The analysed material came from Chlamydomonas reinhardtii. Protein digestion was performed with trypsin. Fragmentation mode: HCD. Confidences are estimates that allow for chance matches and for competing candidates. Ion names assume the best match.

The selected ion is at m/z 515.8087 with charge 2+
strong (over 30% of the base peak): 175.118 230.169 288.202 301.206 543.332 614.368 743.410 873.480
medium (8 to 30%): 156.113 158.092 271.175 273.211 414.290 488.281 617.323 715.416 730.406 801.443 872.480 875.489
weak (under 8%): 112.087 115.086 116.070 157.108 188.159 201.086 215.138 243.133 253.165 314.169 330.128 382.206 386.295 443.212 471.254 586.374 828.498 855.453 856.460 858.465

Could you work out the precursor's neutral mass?
Result 1029.603 Da; calc: (m/z − 1.00728) × 2.

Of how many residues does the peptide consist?
Length: 7 residues.

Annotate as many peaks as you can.
175.12 is y1, 288.20 is y2, 488.28 is y4, 617.32 is y5, 730.41 is y6, 301.21 is b1, 414.29 is b2, 543.33 is b3, 614.37 is b4, 743.41 is b5, 157.11 is y1-18, 158.09 is y1-17, 271.18 is y2-17, 471.25 is y4-17, 273.21 is a1, 386.30 is a2, 586.37 is a4, 715.42 is a5, 201.09 is internal EA, 215.14 is internal IE-28, 243.13 is internal IE, 314.17 is internal IEA, 330.13 is internal EAE, 443.21 is internal IEAE, 112.09 is immonium R-17, 230.17 is cleaved tag

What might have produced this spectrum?
1. (tmt)-AIEAELR (firm)

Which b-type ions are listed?
b1, b2, b3, b4 and b5.

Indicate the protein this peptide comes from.
Dynein-1-beta heavy chain, flagellar inner arm I1 complex (DHC10, Q9MBF8), residues 2090 to 2096; it is shared, with other genes numbering 8.

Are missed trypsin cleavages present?
No, none.